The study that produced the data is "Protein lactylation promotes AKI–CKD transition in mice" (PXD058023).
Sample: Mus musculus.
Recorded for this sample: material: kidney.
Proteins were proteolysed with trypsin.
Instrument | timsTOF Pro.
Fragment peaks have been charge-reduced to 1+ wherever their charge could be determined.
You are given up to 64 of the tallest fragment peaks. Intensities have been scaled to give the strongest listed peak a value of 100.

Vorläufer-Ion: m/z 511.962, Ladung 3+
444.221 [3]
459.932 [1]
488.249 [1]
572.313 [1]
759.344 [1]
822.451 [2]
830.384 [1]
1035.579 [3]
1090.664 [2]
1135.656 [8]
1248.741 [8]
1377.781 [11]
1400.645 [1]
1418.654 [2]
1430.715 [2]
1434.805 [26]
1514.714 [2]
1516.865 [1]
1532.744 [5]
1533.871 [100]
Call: VGELVK[hydroxyisobutyryl]HLKPGDR - 85%
Molecular formula: C68H116N20O20
Calculated mass: 1532.8675 Da
Explained intensity: 89%
Bonds covered: 7 of 12
Source protein: Sorbitol dehydrogenase (Sord, Q64442)
Residues: 79-91
Species: Mus musculus
Observed mass: 1532.864 Da
Order taken from the database: V5-K6, H7-L8, P10-R13
What each peak is: precursor (1533.871); y12 (1434.805); y11 (1377.781); y9 (1135.656); y10 (1248.741); y4 (444.221); b9 (1090.664); y7 (822.451); y11^3 (459.932); y5 (572.313)